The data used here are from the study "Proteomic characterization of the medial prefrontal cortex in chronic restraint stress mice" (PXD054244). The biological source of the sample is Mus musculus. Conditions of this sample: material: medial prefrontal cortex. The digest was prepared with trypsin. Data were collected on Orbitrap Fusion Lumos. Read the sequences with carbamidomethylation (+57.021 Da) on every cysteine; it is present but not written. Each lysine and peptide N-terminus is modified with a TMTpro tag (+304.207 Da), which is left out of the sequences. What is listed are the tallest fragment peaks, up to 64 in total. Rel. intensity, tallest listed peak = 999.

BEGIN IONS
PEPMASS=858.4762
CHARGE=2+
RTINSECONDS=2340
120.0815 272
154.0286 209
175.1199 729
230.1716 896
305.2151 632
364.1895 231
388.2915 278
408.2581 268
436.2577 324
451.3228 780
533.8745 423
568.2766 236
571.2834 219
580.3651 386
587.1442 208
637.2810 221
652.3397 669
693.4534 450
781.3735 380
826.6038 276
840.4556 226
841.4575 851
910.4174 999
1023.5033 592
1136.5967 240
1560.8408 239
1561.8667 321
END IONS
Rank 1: MTDEEILEK [secure]
Elemental formula: C62[13C]14H128N12[15N]4O25S
Calculated mass: 1714.9308 Da
Explained intensity: 50%
Bond coverage: 7 of 8
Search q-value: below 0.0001
Peak assignments:
451.3228,y1
580.3651,y2
693.4534,y3
436.2577,b1
652.3397,b3
781.3735,b4
910.4174,b5
1023.5033,b6
1136.5967,b7
408.2581,a1
305.2151,intact tag